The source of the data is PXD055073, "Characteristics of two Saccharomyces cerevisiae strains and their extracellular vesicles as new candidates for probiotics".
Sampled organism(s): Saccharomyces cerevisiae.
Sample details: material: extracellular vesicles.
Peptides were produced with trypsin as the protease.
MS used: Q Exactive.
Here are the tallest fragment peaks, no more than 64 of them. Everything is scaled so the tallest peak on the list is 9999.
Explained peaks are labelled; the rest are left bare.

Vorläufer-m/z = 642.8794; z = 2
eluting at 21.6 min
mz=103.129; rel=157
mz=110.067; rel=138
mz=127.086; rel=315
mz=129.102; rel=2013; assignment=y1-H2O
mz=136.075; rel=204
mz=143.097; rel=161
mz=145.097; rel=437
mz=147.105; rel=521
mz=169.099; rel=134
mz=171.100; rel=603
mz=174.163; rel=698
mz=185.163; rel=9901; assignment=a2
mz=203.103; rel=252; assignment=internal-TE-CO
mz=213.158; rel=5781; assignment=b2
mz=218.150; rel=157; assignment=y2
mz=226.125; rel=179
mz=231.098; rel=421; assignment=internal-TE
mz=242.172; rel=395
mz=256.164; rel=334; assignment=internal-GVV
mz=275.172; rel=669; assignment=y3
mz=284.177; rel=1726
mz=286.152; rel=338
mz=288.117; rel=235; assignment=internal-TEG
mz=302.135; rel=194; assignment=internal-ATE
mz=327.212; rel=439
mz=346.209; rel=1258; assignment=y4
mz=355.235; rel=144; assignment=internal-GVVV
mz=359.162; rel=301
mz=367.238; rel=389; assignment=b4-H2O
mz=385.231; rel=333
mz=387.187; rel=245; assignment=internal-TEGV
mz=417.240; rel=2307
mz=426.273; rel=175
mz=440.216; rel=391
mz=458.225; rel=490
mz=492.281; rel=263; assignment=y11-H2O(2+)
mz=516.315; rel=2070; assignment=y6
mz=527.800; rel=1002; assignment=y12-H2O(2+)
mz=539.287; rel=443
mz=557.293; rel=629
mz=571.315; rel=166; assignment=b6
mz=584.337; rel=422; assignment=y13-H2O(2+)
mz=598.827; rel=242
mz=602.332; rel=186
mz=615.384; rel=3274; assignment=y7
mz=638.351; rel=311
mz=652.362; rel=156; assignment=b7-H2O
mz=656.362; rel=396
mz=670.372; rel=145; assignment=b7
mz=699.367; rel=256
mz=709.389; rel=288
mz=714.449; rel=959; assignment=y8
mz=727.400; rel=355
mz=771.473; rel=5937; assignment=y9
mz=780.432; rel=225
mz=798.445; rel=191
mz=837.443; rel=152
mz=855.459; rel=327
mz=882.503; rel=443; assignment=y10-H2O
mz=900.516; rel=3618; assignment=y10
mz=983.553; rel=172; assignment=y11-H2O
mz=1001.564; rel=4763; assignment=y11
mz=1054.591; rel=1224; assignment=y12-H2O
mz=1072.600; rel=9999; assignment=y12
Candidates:
1) VIATEGVVVAAGAK: confident, 99%
Modified residues: none
Theoretical neutral mass: 1283.7449 Da
Error: -0.5 ppm
Explained intensity: 80%
Bond coverage: 10 of 13
Taxon: Saccharomyces cerevisiae
Precursor neutral mass: 1283.744 Da
Residues the ladder does not order: V1-I2, V9-A10, A13-K14